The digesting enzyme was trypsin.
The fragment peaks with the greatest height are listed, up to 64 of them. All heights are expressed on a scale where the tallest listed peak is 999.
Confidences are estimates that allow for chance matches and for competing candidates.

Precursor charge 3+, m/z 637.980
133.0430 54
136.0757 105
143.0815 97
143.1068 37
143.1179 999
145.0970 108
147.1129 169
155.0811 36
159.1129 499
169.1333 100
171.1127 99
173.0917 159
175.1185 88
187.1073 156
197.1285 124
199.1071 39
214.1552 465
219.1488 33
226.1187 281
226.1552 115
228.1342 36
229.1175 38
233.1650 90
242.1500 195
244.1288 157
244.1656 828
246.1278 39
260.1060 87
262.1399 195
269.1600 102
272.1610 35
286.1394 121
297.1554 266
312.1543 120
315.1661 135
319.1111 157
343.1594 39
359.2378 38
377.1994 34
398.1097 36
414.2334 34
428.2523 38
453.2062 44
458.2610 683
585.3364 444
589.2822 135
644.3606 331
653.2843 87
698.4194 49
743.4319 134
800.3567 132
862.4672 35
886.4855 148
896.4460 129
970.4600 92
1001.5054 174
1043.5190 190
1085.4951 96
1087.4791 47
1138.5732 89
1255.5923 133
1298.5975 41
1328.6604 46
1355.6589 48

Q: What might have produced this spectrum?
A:
1) (cam)-LAVC(cam)IC(cam)HDGMIPELAR, high

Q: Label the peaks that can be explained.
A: imm C(cam) 133.0430, a1 143.1179, b1 171.1127, y1 175.1185, a2 214.1552, b2 242.1500, y3 359.2378, y5 585.3364, y6 698.4194, y8 886.4855, y9 1001.5054, y10 1138.5732, y11 1298.5975